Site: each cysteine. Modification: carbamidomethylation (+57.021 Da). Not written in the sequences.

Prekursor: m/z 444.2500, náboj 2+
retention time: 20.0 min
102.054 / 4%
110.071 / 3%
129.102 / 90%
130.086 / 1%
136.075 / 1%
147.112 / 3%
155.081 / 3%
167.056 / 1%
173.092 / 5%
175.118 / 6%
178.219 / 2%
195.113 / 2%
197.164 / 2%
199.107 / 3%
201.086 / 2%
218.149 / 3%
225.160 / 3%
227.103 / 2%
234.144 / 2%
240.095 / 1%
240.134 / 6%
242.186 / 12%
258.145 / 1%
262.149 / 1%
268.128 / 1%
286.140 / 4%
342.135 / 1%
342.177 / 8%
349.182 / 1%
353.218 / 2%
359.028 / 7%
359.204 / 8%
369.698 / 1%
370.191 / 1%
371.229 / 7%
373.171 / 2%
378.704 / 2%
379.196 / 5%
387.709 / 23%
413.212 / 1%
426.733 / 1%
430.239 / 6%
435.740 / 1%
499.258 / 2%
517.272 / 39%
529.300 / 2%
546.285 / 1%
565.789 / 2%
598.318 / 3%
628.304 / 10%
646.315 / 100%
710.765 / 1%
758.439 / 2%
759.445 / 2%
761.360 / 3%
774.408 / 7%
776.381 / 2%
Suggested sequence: LKESAPSR (confident)
Modifications: none
Formula: C37H66N12O13
Calculated monoisotopic mass: 886.4872 Da
Matched intensity: 61%
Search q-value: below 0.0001
Protein match: Retinol dehydrogenase 11 (RDH11, Q8TC12)
Residues: 164-171
Neutral mass: 886.485 Da
Residues whose order the peaks leave open: none
Matched peaks: y1+ (175.118) | y2+ (262.149) | y3+ (359.204) | y4+ (430.239) | y5+ (517.272) | y6+ (646.315) | y7+ (774.408) | y7++ (387.709) | b2+ (242.186) | b3+ (371.229) | b5+ (529.300) | y3-NH3+ (342.177) | y4-NH3+ (413.212) | y5-H2O+ (499.258) | y6-H2O+ (628.304) | y7-H2O++ (378.704) | y7-NH3++ (379.196) | b2-NH3+ (225.160) | b3-H2O+ (353.218) | p-NH3++ (435.740) | internal-KE-H2O (240.134) | internal-KE (258.145) | immonium E (102.054)

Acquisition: Source species: Homo sapiens. RPE pellets freeze/thawed, differential centrifugation to organelle-enriched fraction; surfactant cocktail extraction, precipitation, on-pellet tryptic digestion; nano-LC (65 cm C18, 180 min) Orbitrap Fusion Lumos DDA, HCD, 240k MS1 (IonStar label-free). Experimental condition: material: retinal pigment epithelium, organelle-enriched fraction; clinical group: early AMD (Minnesota Grading System stage 2). Digestion was done with trypsin. Which instrument? Orbitrap Fusion Lumos.